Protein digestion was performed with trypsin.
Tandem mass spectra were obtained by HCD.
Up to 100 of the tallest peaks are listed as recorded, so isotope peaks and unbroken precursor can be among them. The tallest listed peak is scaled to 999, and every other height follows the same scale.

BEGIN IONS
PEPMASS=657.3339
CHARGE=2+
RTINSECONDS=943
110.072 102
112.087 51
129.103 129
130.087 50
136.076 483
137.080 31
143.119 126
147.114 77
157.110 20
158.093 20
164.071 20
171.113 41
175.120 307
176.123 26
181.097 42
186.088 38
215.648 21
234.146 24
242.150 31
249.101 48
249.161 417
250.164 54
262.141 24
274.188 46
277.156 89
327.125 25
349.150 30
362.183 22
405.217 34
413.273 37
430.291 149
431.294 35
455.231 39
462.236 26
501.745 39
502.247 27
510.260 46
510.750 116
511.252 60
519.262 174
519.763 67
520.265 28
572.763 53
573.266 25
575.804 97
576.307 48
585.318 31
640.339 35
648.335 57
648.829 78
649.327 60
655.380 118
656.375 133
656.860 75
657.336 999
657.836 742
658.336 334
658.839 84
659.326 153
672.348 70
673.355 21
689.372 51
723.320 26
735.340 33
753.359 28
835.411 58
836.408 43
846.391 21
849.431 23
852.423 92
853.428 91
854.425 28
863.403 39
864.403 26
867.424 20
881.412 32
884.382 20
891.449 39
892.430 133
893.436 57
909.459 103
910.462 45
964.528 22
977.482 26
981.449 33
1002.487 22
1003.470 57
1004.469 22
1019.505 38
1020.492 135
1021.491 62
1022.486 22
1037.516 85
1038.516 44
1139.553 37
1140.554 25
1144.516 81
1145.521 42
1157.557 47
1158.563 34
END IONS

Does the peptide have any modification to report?
Nope.

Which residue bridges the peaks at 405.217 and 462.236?
Observed difference: 57.019. Matching residue: glycine (G). Residue mass: 57.021.

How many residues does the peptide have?
Residues: 11.

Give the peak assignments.
y1 +R	175.120
y3 +VR	430.291
y6 +SGD	689.372
y8 +GY	909.459
y8 2+	455.231
y9 +Q	1037.516
y9 2+	519.262
y10 2+ +I	575.804
b2 +YI	277.156
b3 +Q	405.217
b4 +G	462.236
b8	884.382
b10 +VR	1139.553
y1-H2O	157.110
y1-NH3	158.093
y5-NH3	585.318
y6-NH3	672.348
y7-NH3	835.411
y8-H2O	891.449
y8-NH3	892.430
y9-H2O	1019.505
y9-NH3	1020.492
y9-H2O 2+	510.260
y9-NH3 2+	510.750
a2	249.161
prec-H2O 2+	648.335
prec-NH3 2+	648.829
prec 2+	657.336
int. QG	186.088
int. IQ	242.150
int. QGY	349.150
R-NH3 immonium	112.087
Y immonium	136.076
Y immonium isotope	137.080
y1 isotope	176.123
a2 isotope	250.164
y3 isotope	431.294
y9-NH3 2+ isotope	511.252
y9 2+ isotope	519.763
y9 2+ 2nd isotope	520.265
y10 2+ isotope	576.307
prec-NH3 2+ isotope	649.327
prec 2+ isotope	657.836
prec 2+ 2nd isotope	658.336
prec 2+ 3rd isotope	658.839
y6-NH3 isotope	673.355
y7-NH3 isotope	836.408
y8-NH3 isotope	893.436
y8 isotope	910.462
y9-NH3 isotope	1021.491
y9-NH3 2nd isotope	1022.486
y9 isotope	1038.516
b10 isotope	1140.554

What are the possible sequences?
{"YIQGYSGDVRR": 0.99}

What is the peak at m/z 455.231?
Identity of m/z 455.231: y8 2+ - the last 8 residues (GYSGDVRR), charge 2+.

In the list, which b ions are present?
b2, b3, b4, b8 and b10.

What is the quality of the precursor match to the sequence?
The theoretical value, m/z 657.3335, yields a relative error of +0.6 ppm.